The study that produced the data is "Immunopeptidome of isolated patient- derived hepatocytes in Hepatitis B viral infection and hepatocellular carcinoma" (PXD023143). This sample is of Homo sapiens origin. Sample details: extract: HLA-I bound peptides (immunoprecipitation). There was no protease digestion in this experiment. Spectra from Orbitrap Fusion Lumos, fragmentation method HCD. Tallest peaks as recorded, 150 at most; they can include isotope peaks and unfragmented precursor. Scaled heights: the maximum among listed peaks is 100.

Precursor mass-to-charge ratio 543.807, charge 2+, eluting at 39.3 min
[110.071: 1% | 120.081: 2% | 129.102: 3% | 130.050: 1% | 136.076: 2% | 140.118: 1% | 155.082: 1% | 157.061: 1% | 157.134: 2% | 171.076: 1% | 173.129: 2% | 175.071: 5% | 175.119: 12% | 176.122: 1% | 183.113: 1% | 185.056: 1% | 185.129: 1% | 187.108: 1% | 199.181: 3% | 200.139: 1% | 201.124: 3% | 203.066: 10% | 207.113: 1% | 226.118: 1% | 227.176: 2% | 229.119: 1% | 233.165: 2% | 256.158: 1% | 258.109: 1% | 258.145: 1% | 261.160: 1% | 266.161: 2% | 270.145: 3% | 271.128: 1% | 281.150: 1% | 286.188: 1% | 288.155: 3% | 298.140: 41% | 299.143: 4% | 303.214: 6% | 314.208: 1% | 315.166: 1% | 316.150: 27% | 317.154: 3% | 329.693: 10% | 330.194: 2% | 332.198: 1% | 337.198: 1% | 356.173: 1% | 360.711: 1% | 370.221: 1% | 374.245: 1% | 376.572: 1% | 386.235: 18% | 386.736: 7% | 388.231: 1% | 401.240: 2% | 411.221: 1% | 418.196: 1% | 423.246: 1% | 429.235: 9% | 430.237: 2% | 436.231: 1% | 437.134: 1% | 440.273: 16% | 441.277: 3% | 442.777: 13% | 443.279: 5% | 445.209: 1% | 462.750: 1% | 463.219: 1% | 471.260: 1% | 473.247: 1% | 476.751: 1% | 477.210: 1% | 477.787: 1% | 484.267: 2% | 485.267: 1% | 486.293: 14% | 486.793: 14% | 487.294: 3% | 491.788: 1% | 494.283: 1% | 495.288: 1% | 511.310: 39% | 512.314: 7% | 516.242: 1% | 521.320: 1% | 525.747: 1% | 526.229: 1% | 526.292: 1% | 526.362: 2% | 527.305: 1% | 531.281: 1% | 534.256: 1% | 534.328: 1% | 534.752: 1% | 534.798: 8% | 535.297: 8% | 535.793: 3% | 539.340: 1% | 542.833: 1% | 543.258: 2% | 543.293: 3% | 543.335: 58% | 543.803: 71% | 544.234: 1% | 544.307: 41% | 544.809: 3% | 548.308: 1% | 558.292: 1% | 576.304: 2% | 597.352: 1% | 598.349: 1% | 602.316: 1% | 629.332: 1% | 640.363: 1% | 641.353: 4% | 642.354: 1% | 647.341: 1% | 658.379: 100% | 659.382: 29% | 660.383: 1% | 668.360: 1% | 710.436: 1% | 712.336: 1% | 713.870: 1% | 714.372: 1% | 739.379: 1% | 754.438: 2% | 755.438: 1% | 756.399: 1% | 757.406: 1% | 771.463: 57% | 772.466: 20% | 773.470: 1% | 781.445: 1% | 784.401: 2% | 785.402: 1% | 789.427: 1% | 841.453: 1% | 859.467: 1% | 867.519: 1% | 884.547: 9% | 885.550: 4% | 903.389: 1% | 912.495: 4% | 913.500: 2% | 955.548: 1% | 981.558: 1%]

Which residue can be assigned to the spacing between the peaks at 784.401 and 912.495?
gap=128.094; residue=lysine (K); residue mass=128.095

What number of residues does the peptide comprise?
The peptide is 9 residues long.

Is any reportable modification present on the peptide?
No, nothing to report.

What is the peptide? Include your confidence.
DSLLFAHKR, very strong

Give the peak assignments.
658.38: y5; 543.80: parent(2+); 771.46: y6; 298.14: b3-H2O; 544.31: parent(2+) isotope; 511.31: y4; 659.38: y5 isotope; 316.15: b3; 772.47: y6 isotope; 386.24: y6(2+); 440.27: y3; 486.29: y8(2+); 486.79: y8(2+) isotope; 442.78: y7(2+); 175.12: y1; 329.69: y5(2+); 203.07: b2; 884.55: y7; 429.24: b4; 535.30: parent-NH3(2+); 534.80: parent-H2O(2+); 512.31: y4 isotope; 386.74: y6(2+) isotope; 303.21: y2; 443.28: y7(2+) isotope; 175.07: a2; 299.14: b3-H2O isotope; 885.55: y7 isotope; 641.35: y5-NH3; 912.50: b8; 487.29: y8(2+) 2nd isotope; 288.16: a3; 199.18: int. LL-CO; 317.15: b3 isotope; 544.81: parent(2+) 2nd isotope; 201.12: int. SL; 441.28: y3 isotope; 330.19: y5(2+) isotope; 754.44: y6-NH3; 173.13: int. SL-CO; 227.18: int. LL; 266.16: int. HK; 233.17: int. LF-CO; 784.40: b7; 401.24: a4; 484.27: int. FAHK; 120.08: imm(F); 576.30: b5; 430.24: b4 isotope; 913.50: b8 isotope; 110.07: imm(H); 185.06: b2-H2O; 494.28: y4-NH3; 256.16: y4(2+); 261.16: int. LF; 773.47: y6 2nd isotope; 314.21: int. SLL; 423.25: y3-NH3; 356.17: int. FAH; 647.34: b6; 660.38: y5 2nd isotope; 642.35: y5-NH3 isotope; 411.22: b4-H2O; 286.19: y2-NH3; 755.44: y6-NH3 isotope; 495.29: y4-NH3 isotope; 629.33: b6-H2O; 548.31: a5; 183.11: int. SL-H2O; 485.27: int. FAHK isotope; 558.29: b5-H2O; 785.40: b7 isotope; 374.25: int. LLF; 176.12: y1 isotope; 332.20: int. LFA; 337.20: int. AHK; 867.52: y7-NH3

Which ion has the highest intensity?
You are looking at y5 at m/z 658.379, which corresponds to the last 5 residues (FAHKR), charge 1+.